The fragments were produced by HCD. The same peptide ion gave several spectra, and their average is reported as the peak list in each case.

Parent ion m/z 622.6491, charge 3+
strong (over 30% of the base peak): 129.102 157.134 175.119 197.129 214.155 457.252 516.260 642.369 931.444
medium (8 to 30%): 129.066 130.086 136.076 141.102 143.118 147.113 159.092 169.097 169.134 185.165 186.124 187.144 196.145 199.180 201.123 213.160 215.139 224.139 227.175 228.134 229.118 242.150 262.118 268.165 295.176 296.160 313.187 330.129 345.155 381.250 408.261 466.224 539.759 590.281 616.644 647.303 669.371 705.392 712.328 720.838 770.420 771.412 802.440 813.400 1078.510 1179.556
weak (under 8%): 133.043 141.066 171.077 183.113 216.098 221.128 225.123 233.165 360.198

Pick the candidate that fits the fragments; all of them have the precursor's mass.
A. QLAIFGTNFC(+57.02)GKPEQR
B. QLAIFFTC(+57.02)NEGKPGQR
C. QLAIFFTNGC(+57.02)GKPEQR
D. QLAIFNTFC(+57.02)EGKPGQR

D
Matched fragment ions of the b and y series: 5 for A, 9 for B, 7 for C and 15 for D.

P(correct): 0.99
Peaks accounted for: y1+ (175.119), y3+ (360.198), y4+ (457.252), y6+ (642.369), y7+ (771.412), y8+ (931.444), y8++ (466.224), y9+ (1078.510), y9++ (539.759), y10+ (1179.556), y10++ (590.281), y11++ (647.303), y12++ (720.838), b2+ (242.150), b3+ (313.187), y12-NH3++ (712.328), b2-H2O+ (224.139), b2-NH3+ (225.123), b3-H2O+ (295.176), b3-NH3+ (296.160), b4-H2O+ (408.261), b6-H2O+ (669.371), b7-H2O+ (770.420), a2+ (214.155), p-H2O+++ (616.644), internal GK (186.124), internal NT (216.098), internal FN (262.118), immonium C(cam) (133.043)